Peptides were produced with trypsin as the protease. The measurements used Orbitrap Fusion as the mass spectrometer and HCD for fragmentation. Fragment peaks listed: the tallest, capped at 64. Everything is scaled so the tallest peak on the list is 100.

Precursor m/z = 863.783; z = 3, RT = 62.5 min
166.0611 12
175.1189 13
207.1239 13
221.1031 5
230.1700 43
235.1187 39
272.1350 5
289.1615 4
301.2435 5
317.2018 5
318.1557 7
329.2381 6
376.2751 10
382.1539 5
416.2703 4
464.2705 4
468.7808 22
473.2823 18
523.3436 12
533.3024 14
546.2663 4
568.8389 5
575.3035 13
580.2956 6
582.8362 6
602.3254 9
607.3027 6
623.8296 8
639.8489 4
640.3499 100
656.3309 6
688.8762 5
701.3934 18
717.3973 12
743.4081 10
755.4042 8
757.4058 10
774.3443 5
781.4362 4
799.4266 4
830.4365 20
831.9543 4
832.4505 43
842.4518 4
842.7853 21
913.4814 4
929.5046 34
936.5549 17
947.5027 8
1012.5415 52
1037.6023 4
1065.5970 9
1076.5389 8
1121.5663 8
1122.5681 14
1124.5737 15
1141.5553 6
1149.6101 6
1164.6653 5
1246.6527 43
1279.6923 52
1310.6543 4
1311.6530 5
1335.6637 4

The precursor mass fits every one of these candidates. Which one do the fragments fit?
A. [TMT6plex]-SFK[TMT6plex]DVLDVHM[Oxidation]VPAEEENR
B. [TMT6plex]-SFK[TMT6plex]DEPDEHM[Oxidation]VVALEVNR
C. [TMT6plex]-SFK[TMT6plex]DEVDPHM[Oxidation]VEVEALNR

Which one? C, [TMT6plex]-SFK[TMT6plex]DEVDPHM[Oxidation]VEVEALNR.

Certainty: 99%
Assigned peaks:
| m/z | ion |
|---|---|
| 175.1189 | y1+ |
| 289.1615 | y2+ |
| 473.2823 | y4+ |
| 602.3254 | y5+ |
| 701.3934 | y6+ |
| 830.4365 | y7+ |
| 929.5046 | y8+ |
| 1076.5389 | y9+ |
| 607.3027 | y10++ |
| 1310.6543 | y11+ |
| 317.2018 | b1+ |
| 464.2705 | b2+ |
| 936.5549 | b4+ |
| 468.7808 | b4++ |
| 1065.5970 | b5+ |
| 533.3024 | b5++ |
| 1164.6653 | b6+ |
| 582.8362 | b6++ |
| 1279.6923 | b7+ |
| 640.3499 | b7++ |
| 688.8762 | b8++ |
| 757.4058 | b9++ |
| 272.1350 | y2-NH3+ |
| 1012.5415 | y9-CH4SO+ |
| 575.3035 | y10-CH4SO++ |
| 1246.6527 | y11-CH4SO+ |
| 1037.6023 | a5+ |
| 842.4518 | precursor-CH4SO+++ |
| 207.1239 | internal PH-CO |
| 235.1187 | internal PH |
| 382.1539 | internal PHM[Oxidation] |
| 230.1700 | tag ion |
| 1311.6530 | y11+ isotope |